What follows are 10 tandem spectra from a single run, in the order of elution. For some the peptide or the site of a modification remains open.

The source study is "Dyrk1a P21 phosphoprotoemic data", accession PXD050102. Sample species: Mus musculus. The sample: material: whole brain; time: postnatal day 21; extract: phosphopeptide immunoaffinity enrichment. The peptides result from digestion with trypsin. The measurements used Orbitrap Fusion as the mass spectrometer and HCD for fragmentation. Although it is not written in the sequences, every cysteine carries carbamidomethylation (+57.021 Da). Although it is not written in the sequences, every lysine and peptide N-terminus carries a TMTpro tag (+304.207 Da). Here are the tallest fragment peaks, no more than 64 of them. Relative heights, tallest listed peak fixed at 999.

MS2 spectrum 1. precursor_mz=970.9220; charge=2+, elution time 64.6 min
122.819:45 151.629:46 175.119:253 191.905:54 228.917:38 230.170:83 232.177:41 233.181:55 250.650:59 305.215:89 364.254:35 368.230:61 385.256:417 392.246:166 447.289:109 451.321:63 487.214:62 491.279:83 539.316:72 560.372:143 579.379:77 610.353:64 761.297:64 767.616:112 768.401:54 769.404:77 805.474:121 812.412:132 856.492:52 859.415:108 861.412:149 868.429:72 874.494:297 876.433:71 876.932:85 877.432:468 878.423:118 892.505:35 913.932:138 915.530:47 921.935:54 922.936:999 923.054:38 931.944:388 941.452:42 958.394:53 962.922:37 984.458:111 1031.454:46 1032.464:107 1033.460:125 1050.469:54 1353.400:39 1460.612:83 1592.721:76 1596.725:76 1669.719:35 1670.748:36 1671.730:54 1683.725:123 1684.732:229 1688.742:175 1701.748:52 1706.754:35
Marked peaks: 385.256 (y3), 175.119 (y1), 392.246 (b1), 812.412 (b5), 984.458 (b7), 859.415 (y8-H3PO4), 305.215 (cleaved tag), 539.316 (b2), 610.353 (b3), 368.230 (y3-NH3), 921.935 (precursor-H3PO4++), 1031.454 (y10-H3PO4), 364.254 (a1)
Possible identities:
1) SFASDGDSGTCS(+79.97)PLR - moderate, 65%
2) SFASDGDS(+79.97)GTCSPLR - very weak, 25%
3) SFASDGDSGT(+79.97)CSPLR - very weak, 5%

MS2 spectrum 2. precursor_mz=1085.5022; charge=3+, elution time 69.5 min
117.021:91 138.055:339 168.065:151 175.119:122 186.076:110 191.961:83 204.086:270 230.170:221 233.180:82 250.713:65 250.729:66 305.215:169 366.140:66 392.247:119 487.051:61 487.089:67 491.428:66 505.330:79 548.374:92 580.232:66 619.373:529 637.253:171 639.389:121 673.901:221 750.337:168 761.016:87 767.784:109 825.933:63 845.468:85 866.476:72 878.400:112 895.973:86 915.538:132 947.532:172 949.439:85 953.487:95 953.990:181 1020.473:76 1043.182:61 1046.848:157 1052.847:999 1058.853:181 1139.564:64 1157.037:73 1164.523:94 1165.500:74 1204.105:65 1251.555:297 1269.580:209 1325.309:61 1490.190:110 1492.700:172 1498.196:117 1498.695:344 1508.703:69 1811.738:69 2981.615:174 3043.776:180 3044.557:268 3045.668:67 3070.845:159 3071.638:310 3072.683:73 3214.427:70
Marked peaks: 1052.847 (precursor-H3PO4+++), 619.373 (b3), 1251.555 (y12), 673.901 (b7-H3PO4++), 1269.580 (y21-H3PO4++), 953.990 (b12-H3PO4++ isotope), 637.253 (y5), 305.215 (cleaved tag), 750.337 (y6), 175.119 (y1), 639.389 (b6++), 392.247 (b1), 878.400 (y7), 953.487 (b12-H3PO4++), 1164.523 (y11), 895.973 (b11-H3PO4++), 845.468 (b5), 949.439 (y8), 505.330 (b2), 1020.473 (y9), 580.232 (y4), 1204.105 (b18-H3PO4++)
Possible identities:
1) SLNPQ(+0.98)KS(+79.97)GEEEDSGSAAQLGMCNR - strong, 90%
Cleavages seen: 14 of 23 | Residues whose order the peaks leave open: P4-Q5, S7-D12, G14-S15, M21-N23

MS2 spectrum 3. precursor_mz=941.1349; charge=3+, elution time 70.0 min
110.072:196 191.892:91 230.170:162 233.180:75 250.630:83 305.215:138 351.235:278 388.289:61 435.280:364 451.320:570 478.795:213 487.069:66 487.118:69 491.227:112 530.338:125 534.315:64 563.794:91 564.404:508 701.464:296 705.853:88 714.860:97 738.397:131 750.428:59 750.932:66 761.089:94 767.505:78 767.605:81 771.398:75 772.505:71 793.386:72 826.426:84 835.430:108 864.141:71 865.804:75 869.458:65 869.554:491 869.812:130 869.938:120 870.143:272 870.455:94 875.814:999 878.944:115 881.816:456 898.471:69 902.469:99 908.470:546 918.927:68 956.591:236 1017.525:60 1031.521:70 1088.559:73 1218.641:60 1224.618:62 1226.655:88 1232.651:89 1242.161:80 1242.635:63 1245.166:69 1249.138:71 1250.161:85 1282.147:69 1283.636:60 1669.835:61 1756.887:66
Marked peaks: 451.320 (y1), 564.404 (y2), 869.554 (y5), 435.280 (y5++), 701.464 (y3), 351.235 (y3++), 956.591 (y6), 478.795 (y6++), 110.072 (immonium H), 305.215 (cleaved tag), 530.338 (b2-H3PO4), 772.505 (y4), 750.932 (y11++ isotope), 534.315 (y7-NH3++), 750.428 (y11++)
Possible identities:
1) S(+79.97)RPSS(+79.97)DLNNSTLQSPAHLK via the M+1 peak - very weak, 35%
2) SRPS(+79.97)S(+79.97)DLNNSTLQSPAHLK via the M+1 peak - very weak, 20%
3) S(+79.97)RPS(+79.97)SDLNNSTLQSPAHLK via the M+1 peak - very weak, 15%

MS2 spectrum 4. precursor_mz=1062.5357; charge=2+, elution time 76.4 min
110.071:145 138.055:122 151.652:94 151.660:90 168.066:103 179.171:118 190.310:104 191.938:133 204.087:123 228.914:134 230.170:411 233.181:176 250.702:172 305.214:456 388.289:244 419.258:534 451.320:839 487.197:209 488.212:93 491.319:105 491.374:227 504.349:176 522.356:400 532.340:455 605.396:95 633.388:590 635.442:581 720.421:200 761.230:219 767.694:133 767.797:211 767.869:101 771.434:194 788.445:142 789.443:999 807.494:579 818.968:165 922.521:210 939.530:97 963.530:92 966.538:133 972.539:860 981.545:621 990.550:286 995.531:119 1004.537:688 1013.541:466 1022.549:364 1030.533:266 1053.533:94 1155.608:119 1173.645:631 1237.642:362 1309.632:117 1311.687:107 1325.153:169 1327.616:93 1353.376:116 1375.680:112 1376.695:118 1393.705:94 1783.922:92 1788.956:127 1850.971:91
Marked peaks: 789.443 (b5-H3PO4), 451.320 (y1), 1173.645 (y9-CH4SO), 633.388 (b3), 635.442 (y3), 807.494 (y5), 419.258 (b1), 1013.541 (precursor-H3PO4++), 305.214 (cleaved tag), 532.340 (b2), 522.356 (y2), 1237.642 (y9), 1030.533 (precursor-CH4SO++), 922.521 (y6), 720.421 (b4), 504.349 (a2), 605.396 (a3), 1393.705 (y11-H3PO4), 1053.533 (precursor-H2O++)
Possible identities:
1) NLTSS(+79.97)PAM(+15.99)N(+0.98)GDLAK - strong, 90%
Cleavages seen: 10 of 13 | Residues whose order the peaks leave open: P6-M8, G10-D11

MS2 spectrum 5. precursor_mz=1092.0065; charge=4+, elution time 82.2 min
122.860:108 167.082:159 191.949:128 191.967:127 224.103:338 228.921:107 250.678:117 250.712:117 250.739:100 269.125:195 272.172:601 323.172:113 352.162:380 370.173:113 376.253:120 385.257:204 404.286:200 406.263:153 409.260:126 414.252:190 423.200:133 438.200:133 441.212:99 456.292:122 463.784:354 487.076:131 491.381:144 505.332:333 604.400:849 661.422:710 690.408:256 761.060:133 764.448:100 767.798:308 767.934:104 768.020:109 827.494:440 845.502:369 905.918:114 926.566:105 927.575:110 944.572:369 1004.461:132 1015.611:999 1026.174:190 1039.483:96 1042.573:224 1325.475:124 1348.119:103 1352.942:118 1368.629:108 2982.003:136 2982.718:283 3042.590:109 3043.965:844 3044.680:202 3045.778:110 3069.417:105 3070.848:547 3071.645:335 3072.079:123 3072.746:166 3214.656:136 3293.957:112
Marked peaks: 1015.611 (b8), 604.400 (b3), 661.422 (b4), 272.172 (y2), 827.494 (b6-H2O), 845.502 (b6), 944.572 (b7), 505.332 (b2), 690.408 (y6), 385.257 (y3), 269.125 (int(PGN)), 406.263 (b1), 1004.461 (y19++), 456.292 (y4), 370.173 (int(PGNT)), 927.575 (b7-H2O isotope), 1368.629 (y12), 926.566 (b7-H2O), 441.212 (int(PGNTA))
Possible identities:
1) TVVGPSVAPGNTAPS(+79.97)PSS(+79.97)PTSPTPDGTASSEM(+15.99)NNPHAIPR via the M+2 peak - very weak, 15%
2) TVVGPSVAPGNTAPS(+79.97)PSSPTS(+79.97)PTPDGTASSEM(+15.99)NNPHAIPR via the M+2 peak - very weak, 15%
3) TVVGPSVAPGNTAPSPSS(+79.97)PTS(+79.97)PTPDGTASSEM(+15.99)NNPHAIPR via the M+2 peak - very weak, 10%
4) TVVGPSVAPGNT(+79.97)APSPSS(+79.97)PTSPTPDGTASSEM(+15.99)NNPHAIPR via the M+2 peak - very weak, 10%

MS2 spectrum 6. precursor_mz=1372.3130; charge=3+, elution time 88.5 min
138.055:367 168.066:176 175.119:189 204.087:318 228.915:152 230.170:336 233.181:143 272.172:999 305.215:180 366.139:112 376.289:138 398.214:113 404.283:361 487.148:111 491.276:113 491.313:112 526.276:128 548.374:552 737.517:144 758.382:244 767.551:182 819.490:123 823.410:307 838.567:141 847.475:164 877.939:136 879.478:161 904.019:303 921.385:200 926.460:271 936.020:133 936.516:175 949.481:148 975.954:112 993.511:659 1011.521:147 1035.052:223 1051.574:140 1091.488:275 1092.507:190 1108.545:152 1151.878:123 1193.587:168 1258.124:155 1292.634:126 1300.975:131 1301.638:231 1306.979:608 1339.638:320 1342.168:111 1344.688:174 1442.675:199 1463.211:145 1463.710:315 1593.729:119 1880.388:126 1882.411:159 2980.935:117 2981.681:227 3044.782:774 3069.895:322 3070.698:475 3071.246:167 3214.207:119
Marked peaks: 272.172 (y2), 993.511 (y10-H3PO4), 404.283 (b1), 1463.710 (b21-H3PO4++ isotope), 823.410 (y8-H3PO4), 1091.488 (y10), 921.385 (y8), 175.119 (y1), 305.215 (cleaved tag), 1193.587 (b16++), 1108.545 (y11-H3PO4), 949.481 (b6), 1463.211 (b21-H3PO4++), 376.289 (a1), 526.276 (y5-H3PO4), 1292.634 (b9), 1593.729 (b11), 398.214 (y4-H3PO4), 491.313 (b2)
Possible identities:
1) VSEEAESQQWDTSKGDQVS(+79.97)QN(+0.98)GLPAEQGS(+79.97)PR via the M+1 peak - strong, 90%
Cleavages seen: 10 of 30 | Residues whose order the peaks leave open: E3-E6, S7-Q9, W10-D11, T12-D16, Q17-N21, G22-L23, P24-S29

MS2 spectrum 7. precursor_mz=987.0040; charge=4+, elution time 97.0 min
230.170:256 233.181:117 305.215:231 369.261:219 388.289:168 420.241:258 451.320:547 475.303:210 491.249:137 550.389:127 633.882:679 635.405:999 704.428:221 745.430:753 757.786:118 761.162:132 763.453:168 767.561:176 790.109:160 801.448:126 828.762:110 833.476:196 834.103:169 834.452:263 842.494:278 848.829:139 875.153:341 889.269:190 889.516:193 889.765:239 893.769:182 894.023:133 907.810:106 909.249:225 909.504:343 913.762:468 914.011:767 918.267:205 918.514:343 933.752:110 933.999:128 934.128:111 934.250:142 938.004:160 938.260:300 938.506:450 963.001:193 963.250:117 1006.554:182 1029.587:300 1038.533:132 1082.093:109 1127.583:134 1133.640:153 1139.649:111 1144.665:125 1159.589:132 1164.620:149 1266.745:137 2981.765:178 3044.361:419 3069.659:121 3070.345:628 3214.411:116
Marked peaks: 635.405 (y3), 745.430 (b9-H3PO4++), 633.882 (b6++), 451.320 (y1), 834.452 (b5), 420.241 (b1), 305.215 (cleaved tag), 704.428 (y4-H3PO4), 1266.745 (b6)
Possible identities:
1) DIATEKPGS(+79.97)PVKST(+79.97)PAS(+79.97)PVQS(+79.97)PSK - weak, 50%
2) DIATEKPGS(+79.97)PVKS(+79.97)TPAS(+79.97)PVQS(+79.97)PSK - very weak, 25%
3) DIATEKPGS(+79.97)PVKS(+79.97)T(+79.97)PASPVQS(+79.97)PSK - very weak, 10%

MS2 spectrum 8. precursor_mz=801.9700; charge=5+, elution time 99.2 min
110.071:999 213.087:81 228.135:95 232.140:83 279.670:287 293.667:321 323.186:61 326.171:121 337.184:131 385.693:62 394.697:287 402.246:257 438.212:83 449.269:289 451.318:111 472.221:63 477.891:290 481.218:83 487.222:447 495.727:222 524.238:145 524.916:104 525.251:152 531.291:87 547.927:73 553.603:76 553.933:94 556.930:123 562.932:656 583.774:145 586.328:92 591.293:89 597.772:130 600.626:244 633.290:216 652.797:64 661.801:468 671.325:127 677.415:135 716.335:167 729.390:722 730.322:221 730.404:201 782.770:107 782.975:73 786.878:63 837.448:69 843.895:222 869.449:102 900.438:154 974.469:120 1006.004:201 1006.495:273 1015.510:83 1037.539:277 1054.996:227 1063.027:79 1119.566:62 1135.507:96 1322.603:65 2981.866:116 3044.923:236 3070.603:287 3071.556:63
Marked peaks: 110.071 (immonium H), 729.390 (y7), 562.932 (b14+++), 661.801 (b11++), 487.222 (b12+++), 293.667 (b3++), 449.269 (b2), 394.697 (b5++), 1037.539 (y11-H3PO4), 402.246 (y4), 600.626 (b15+++), 1054.996 (y20-H3PO4++), 843.895 (b14++), 495.727 (b7++), 633.290 (b10++), 900.438 (b15++), 525.251 (b13+++ isotope), 524.238 (b8++), 337.184 (b4++), 597.772 (b9++), 671.325 (b17+++), 326.171 (int(LPD)), 524.916 (b13+++), 869.449 (y9-H3PO4), 1135.507 (y11), 228.135 (int(IN)), 586.328 (b3), 531.291 (y5), 232.140 (y2), 438.212 (b6++), 213.087 (int(PD)), 1063.027 (b18++), 1322.603 (b11), 652.797 (b11-H2O++), 786.878 (b13++), 385.693 (b5-H2O++)
Possible identities:
1) SGHSDSN(+0.98)GFAGHINLPDLVQQS(+79.97)HSPAGT(+79.97)PTEGLGR - strong, 90%
Cleavages seen: 21 of 34 | Residues whose order the peaks leave open: S1-G2, P16-D17, V19-S24, P25-T28, P29-T30, G32-L33, G34-R35

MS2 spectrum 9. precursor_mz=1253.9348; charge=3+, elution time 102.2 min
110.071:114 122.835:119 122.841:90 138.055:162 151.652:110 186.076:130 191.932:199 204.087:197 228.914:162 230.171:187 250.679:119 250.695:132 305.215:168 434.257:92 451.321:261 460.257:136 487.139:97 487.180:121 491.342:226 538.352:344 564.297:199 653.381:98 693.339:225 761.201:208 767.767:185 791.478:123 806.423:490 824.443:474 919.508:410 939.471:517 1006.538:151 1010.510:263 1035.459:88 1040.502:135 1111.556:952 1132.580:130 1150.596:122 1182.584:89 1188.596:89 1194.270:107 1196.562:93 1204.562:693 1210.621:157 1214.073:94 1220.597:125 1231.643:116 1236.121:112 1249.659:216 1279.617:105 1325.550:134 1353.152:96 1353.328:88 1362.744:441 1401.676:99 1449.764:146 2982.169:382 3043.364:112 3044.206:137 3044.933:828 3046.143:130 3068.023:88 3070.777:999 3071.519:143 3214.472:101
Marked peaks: 1111.556 (y8), 939.471 (y6), 806.423 (b5), 824.443 (y5), 1362.744 (b11), 919.508 (b6), 538.352 (y2), 1010.510 (y7), 451.321 (y1), 693.339 (b4), 1249.659 (b10), 564.297 (b3), 305.215 (cleaved tag), 1210.621 (y9), 1006.538 (b7), 1449.764 (b12), 1132.580 (b9-H2O), 1150.596 (b9), 1231.643 (b10-H2O), 653.381 (y3)
Possible identities:
1) GSDELLSGSVLSSPNSNMS(+79.97)GM(+15.99)VVTAN(+0.98)GNDSK - strong, 90%
Cleavages seen: 17 of 30 | Residues whose order the peaks leave open: G1-D3, G8-S9, S13-V22, G27-N28

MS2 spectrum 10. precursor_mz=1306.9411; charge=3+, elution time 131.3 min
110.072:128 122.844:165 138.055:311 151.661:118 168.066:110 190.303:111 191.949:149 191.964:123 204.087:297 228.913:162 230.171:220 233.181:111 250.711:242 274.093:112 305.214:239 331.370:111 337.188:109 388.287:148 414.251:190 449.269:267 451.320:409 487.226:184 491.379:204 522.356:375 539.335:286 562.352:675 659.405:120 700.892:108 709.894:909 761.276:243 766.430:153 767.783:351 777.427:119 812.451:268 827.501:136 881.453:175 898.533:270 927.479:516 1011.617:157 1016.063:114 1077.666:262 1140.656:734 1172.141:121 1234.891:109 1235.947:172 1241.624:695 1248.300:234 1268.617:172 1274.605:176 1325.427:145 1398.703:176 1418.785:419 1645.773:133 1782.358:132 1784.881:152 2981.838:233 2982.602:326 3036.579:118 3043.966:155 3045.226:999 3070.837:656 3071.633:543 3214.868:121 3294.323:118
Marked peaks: 709.894 (y9++), 927.479 (b6), 1418.785 (y9), 451.320 (y1), 539.335 (y6++), 812.451 (b5), 449.269 (b2), 1077.666 (y6), 305.214 (cleaved tag), 110.072 (immonium H), 700.892 (y9-H2O++)
Possible identities:
1) SGSYLN(+0.98)S(+79.97)S(+79.97)INSAWSEHSLDPEDIRDELK - weak, 50%